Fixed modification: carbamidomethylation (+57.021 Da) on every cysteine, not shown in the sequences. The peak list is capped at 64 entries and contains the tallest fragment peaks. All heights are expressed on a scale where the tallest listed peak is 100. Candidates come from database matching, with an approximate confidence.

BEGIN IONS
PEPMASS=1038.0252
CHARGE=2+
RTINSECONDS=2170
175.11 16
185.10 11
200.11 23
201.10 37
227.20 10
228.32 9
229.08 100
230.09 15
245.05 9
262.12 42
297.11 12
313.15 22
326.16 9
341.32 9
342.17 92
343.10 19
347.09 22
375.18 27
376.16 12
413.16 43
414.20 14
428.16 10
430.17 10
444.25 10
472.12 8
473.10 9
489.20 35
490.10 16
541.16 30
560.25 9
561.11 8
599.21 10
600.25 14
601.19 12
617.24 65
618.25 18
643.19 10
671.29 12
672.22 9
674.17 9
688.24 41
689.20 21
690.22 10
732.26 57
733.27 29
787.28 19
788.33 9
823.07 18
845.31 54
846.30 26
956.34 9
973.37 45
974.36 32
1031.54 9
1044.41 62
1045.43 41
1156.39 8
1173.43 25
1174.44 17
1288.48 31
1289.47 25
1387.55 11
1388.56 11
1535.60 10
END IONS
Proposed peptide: DLLAQFVDEAQLDQNISR
Estimated probability: 0.99
Mods: none
Chemical formula: C89H143N25O32
Error: +1.3 ppm
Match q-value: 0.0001
Protein match: IP09819p (Dmel\CG15602, Q4QQ70)
Protein positions: 188-205
Protein's organism: Drosophila melanogaster
Precursor neutral mass: 2074.036 Da
Order not shown by the fragments: D1-L2
Explained peaks:
229.08 → b2
342.17 → b3
617.24 → y5
1044.41 → y9
732.26 → y6
845.31 → y7
973.37 → y8
413.16 → b4
262.12 → y2
1045.43 → y9 13C
688.24 → b6
201.10 → a2
489.20 → y4
974.36 → y8 13C
1288.48 → y11
541.16 → b5
733.27 → y6 13C
375.18 → y3
846.30 → y7 13C
1173.43 → y10
1289.47 → y11 13C
689.20 → b6 13C
787.28 → b7
618.25 → y5 13C
1174.44 → y10 13C
175.11 → y1
600.25 → y5-NH3
414.20 → b4 13C
671.29 → b6-NH3
1387.55 → y12
1388.56 → y12 13C
599.21 → y5-H2O
956.34 → y8-NH3
245.05 → y2-NH3
788.33 → b7 13C
1031.54 → b9
472.12 → y4-NH3

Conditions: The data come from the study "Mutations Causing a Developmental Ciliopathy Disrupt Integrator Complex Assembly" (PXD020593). The study covers Drosophila melanogaster and Homo sapiens. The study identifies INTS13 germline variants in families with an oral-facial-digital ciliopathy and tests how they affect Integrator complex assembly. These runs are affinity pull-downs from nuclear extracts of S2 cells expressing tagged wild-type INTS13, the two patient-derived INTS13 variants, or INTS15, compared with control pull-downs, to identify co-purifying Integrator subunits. Conditions of this sample: strain: S2. Peptides were produced with trypsin as the protease. The instrument used was Orbitrap Fusion. Fragments were measured at unit resolution, so match them within 0.5 m/z.